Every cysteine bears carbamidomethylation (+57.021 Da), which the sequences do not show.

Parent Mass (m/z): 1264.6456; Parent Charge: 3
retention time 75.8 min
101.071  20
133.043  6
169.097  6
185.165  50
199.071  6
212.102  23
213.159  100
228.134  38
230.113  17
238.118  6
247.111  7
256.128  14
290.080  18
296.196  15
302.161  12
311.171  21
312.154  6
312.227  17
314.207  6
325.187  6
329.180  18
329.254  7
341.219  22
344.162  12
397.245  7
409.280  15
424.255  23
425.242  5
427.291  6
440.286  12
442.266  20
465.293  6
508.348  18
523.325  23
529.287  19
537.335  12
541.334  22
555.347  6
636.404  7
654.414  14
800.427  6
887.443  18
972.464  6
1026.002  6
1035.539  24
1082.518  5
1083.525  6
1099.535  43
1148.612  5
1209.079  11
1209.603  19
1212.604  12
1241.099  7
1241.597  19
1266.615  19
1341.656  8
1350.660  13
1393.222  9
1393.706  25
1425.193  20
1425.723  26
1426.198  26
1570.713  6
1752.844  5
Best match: VLVQTLCEPASIGFNIGDVQVMAHLPDVCVNLM[+15.9949]K[+8.0142], high
Formula: C159[13C]6H271N41[15N]2O50S4 | Calculated mass: 3790.9010 Da | Precursor error: +3.7 ppm | Bond coverage: 12 of 33 | Protein match: DNA-dependent protein kinase catalytic subunit (PRKDC, P78527) | Residues: 1371-1404 | Order taken from the database: V1-L2, C7-E8, P9-I12, G13-H24, P26-D27, V28-V30, N31-L32, M33-K34
Matched peaks: b2 213.159 | a2 185.165 | y9 1099.535 | y9-CH4SO 1035.539 | b5-H2O 523.325 | b5 541.334 | internal-LVQ 341.219 | internal-VQT-H2O 311.171 | immonium Q 101.071 | y26 2+ 1425.193 | internal-LVQT 442.266 | y22 2+ 13C 1241.597 | y4 529.287 | internal-VQT 329.180 | y7 887.443 | b3 312.227 | internal-PAS 256.128 | b6 654.414 | y10 1212.604 | y2 302.161 | b4 440.286 | y22 2+ 1241.099 | b6-H2O 636.404 | internal-PAS-H2O 238.118 | immonium C(cam) 133.043 | y9-NH3 13C 1083.525 | internal-PDV 312.154 | y9-NH3 1082.518 | y10-CH4SO 1148.612

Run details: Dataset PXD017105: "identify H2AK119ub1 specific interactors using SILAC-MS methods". Sample organism: Homo sapiens. Sample details: strain: HEK293T; material: nuclear extract pull-down; extract: mononucleosome pull-down, in-gel digest; bait: H2AK119ub1 mononucleosome and unmodified H2A mononucleosome mixed. Digestion of the proteins employed trypsin. The spectra come from Q Exactive, and fragmentation was by HCD.